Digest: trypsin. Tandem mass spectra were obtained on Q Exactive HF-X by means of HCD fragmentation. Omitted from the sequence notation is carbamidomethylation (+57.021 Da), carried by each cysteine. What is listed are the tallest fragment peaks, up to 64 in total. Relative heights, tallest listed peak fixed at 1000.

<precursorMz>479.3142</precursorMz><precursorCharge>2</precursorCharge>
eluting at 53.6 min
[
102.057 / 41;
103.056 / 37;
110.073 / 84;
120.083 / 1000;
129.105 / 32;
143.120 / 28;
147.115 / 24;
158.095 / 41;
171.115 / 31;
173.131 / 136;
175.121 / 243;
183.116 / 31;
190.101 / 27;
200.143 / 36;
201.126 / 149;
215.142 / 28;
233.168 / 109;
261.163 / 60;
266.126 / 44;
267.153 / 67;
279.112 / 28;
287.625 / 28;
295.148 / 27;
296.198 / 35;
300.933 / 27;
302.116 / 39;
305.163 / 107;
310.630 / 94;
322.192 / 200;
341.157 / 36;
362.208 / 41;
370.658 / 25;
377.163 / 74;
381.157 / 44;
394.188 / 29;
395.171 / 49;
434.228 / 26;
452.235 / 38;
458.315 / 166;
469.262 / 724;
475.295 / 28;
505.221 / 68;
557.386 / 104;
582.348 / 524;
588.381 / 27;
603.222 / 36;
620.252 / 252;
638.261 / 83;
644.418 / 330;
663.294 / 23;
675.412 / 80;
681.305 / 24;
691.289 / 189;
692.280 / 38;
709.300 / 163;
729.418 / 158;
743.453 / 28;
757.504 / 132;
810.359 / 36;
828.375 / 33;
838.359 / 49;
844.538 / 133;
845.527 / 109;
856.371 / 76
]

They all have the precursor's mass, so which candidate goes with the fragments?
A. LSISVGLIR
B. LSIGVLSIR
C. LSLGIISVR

A

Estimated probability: 99%
Fragment matches: 158.095 y1-NH3, 173.131 a2, 175.121 y1, 183.116 b2-H2O, 201.126 b2, 296.198 b3-H2O, 458.315 y4, 557.386 y5, 644.418 y6, 757.504 y7, 844.538 y8
Likely also present: EQHQDAFLFFR (3+), giving 322.192 y2, 395.171 b3, 469.262 y3, 582.348 y4, 638.261 b5, 709.300 b6, 729.418 y5, 856.371 b7